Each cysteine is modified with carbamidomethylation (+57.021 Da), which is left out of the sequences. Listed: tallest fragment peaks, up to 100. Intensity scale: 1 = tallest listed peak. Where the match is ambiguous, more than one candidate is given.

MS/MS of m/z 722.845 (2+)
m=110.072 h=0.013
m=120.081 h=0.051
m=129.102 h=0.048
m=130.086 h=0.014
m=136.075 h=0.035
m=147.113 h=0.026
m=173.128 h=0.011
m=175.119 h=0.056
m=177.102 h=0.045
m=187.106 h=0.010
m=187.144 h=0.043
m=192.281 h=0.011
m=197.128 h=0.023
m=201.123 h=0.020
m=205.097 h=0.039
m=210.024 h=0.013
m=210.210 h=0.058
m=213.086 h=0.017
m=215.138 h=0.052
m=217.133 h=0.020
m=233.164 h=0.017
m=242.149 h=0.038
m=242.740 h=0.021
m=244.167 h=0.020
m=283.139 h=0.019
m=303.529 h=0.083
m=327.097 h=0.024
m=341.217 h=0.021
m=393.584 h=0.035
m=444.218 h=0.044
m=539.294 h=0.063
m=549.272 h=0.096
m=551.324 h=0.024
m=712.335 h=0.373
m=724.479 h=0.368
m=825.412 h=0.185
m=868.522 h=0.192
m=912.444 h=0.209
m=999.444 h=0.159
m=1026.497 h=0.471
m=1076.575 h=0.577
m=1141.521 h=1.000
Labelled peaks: 175.119 -> y1+ | 549.272 -> y4+ | 712.335 -> y5+ | 825.412 -> y6+ | 912.444 -> y7+ | 1026.497 -> y8+ | 1141.521 -> y9+ | 205.097 -> b2+ | 177.102 -> a2+ | 173.128 -> int SI-CO | 201.123 -> int SI | 120.081 -> imm F | 136.075 -> imm Y
Peptide call: GFVDNSIYSWTR (99%)
Mods: none | Formula: C66H93N17O20 | Calculated monoisotopic mass: 1443.6783 Da | Protein: Uncharacterized protein (CHLRE_12g527550v5, A8J5D4) | Location: 76-87 | Organism: Chlamydomonas reinhardtii

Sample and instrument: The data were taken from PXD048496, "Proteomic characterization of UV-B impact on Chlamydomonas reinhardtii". Species sampled: Chlamydomonas reinhardtii. Sample conditions: material: cells, membrane-enriched pellet; treatment: control (UV-B blocked); time: 16 h; medium: High Salt Medium. Proteins were digested with trypsin. MS used: Q Exactive HF.